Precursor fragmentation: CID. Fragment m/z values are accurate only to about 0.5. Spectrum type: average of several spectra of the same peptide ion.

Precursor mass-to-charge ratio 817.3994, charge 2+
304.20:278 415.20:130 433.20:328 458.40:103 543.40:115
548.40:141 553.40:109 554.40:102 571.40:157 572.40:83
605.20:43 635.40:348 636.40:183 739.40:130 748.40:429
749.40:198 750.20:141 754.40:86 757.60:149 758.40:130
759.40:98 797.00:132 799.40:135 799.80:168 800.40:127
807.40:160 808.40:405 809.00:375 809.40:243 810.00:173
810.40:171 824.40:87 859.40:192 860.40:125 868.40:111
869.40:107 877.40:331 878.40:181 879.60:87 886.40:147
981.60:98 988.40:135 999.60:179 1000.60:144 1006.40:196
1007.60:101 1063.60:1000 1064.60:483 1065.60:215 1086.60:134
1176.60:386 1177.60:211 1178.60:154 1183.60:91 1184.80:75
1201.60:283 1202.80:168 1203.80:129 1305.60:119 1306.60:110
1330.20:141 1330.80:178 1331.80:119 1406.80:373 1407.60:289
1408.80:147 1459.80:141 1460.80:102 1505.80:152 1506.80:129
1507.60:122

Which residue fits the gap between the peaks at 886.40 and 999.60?
Delta = 113.20; match: leucine or isoleucine (L/I) (residue mass 113.08).

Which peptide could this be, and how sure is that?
{"KVTELGEELSDEER": 0.99}

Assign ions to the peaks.
y2 (304.20); y3-H2O (415.20); y3 (433.20); b4 (458.40); a5 (543.40); y4 (548.40); b5-H2O (553.40); b5 (571.40); y5 (635.40); y5 isotope (636.40); b7-H2O (739.40); y6 (748.40); y6 isotope (749.40); b7 (757.60); precursor-H2O^2+ (808.40); y7-H2O (859.40); y7-H2O isotope (860.40); b8-H2O (868.40); y7 (877.40); y7 isotope (878.40); b8 (886.40); b9-H2O (981.60); b9 (999.60); b9 isotope (1000.60); y8 (1006.40); y8 isotope (1007.60); y9 (1063.60); y9 isotope (1064.60); b10 (1086.60); y10 (1176.60); y10 isotope (1177.60); b11-H2O (1183.60); b11 (1201.60); y11 (1305.60); y11 isotope (1306.60); b12 (1330.80); b12 isotope (1331.80); y12 (1406.80); b13 (1459.80); b13 isotope (1460.80); y13 (1505.80); y13 isotope (1506.80)

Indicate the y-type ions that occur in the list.
y2, y3, y4, y5, y6, y7, y8, y9, y10, y11, y12 and y13.

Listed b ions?
b4, b5, b7, b8, b9, b10, b11, b12 and b13.

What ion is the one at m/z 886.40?
You are looking at b8 at m/z 886.40, which corresponds to the first 8 residues (KVTELGEE), charge 1+.